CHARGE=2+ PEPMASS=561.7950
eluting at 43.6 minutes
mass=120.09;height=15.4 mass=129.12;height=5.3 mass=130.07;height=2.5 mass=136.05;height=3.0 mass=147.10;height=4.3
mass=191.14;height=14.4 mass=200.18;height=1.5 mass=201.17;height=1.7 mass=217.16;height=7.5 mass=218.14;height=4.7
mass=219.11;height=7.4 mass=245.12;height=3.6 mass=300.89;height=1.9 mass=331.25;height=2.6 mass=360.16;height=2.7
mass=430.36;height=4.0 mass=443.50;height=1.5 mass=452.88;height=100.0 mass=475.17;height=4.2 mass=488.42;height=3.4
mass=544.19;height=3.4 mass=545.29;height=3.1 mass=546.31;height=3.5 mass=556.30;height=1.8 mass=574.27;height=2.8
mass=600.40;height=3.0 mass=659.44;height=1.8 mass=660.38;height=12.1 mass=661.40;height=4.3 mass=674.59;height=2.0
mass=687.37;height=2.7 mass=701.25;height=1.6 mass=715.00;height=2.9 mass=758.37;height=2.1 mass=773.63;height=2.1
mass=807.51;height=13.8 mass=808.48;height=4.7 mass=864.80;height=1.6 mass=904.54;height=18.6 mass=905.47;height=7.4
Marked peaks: {"y1-H2O+": 129.12, "y1+": 147.10, "a2+": 191.14, "y2-H2O+": 200.18, "y2+": 218.14, "b2+": 219.11, "y3+": 331.25, "y4+": 430.36, "y8++": 452.88, "y9++": 488.42, "y6+": 660.38, "y6+ iso1": 661.40, "y7+": 807.51, "y7+ iso1": 808.48, "y8+": 904.54, "b8+": 905.47}
Candidates:
1. FAPFDDVLAK (confident, 99%)
Chemical formula: C54H79N11O15; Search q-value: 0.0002; Source protein: D-isomer specific 2-hydroxyacid dehydrogenase NAD-binding (Ccel_3425, B8I1S8); Protein positions: 191-200; Taxon: Ruminiclostridium cellulolyticum

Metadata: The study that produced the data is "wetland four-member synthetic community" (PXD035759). Sample conditions: organism: Ruminiclostridium cellulolyticum + Desulfovibrio vulgaris + Methanospirillum hungatei + Methanosaeta concilii; strain: H10 + Hildenborough + JF-1 + GP6; material: cells (quad-culture cell pellet); medium: modified VM medium with 10 g/L cellulose. The digest was prepared with trypsin. Note that the data were acquired on LTQ Orbitrap Elite with HCD fragmentation. MS2 resolution: low (0.5 m/z tolerance).